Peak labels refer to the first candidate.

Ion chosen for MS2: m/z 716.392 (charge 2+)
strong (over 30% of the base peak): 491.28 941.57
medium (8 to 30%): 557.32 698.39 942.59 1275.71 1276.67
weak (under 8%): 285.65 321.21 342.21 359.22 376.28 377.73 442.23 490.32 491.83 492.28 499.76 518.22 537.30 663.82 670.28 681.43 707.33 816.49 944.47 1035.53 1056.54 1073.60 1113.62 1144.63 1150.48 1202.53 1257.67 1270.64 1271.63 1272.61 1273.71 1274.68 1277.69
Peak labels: 359.22 -> y3, 941.57 -> y8, 376.28 -> b1, 491.28 -> b2, 816.49 -> b5, 944.47 -> b6, 1073.60 -> b7, 1144.63 -> b8, 1257.67 -> b9, 342.21 -> y3-NH3, 698.39 -> y6-NH3, 707.33 -> parent-H2O^2, 942.59 -> y8 M+1
Peptide call: (tmtpro)-ADPEVQEALR
Confidence: near certain, 99%
Mods: a TMTpro tag on the N-terminus
Monoisotopic mass: 1430.7690 Da
Share of listed intensity explained: 65%
Bond coverage: 7 of 9
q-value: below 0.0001
Protein: Xylose isomerase (xylA, A0A291Q1V4)
Location: 322-331
Protein's organism: Streptomyces formicae

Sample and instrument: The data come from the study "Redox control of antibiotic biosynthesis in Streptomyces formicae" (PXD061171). Origin (species): Streptomyces formicae. Proteolytic enzyme: trypsin. MS/MS on Orbitrap Eclipse, fragmentation by CID. Fragment tolerance: 0.5 m/z.